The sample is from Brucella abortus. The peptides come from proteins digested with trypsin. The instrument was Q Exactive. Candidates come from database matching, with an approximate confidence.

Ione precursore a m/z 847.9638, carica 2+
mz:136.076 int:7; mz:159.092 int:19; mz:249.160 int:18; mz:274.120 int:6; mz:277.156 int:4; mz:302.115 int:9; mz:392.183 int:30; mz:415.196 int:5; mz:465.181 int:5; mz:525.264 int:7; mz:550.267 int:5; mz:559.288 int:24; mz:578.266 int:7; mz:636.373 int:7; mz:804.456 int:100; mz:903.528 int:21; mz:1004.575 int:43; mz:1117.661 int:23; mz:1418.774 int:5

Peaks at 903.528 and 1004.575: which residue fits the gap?
gap=101.047; residue=threonine (T); residue mass=101.048

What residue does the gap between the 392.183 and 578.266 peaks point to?
The step is 186.083; tryptophan (W) has residue mass 186.079 and matches it.

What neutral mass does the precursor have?
From (m/z − 1.00728) × 2 we get 1693.913 Da.

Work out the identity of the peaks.
636.37 y6+; 804.46 y8+; 903.53 y9+; 1004.58 y10+; 1117.66 y11+; 1418.77 y13+; 277.16 b2+; 392.18 b3+; 578.27 b4+; 249.16 a2+; 550.27 a4+; 274.12 int DW-CO; 302.12 int DW; 415.20 int DWL; 465.18 int YDW; 559.29 int PAGSFV; 136.08 Y immonium; 159.09 W immonium

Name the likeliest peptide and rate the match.
LYDWLTVPAGSFVVK - 99%

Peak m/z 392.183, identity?
What appears at m/z 392.183 is b3+, namely the first 3 residues (LYD), charge 1+.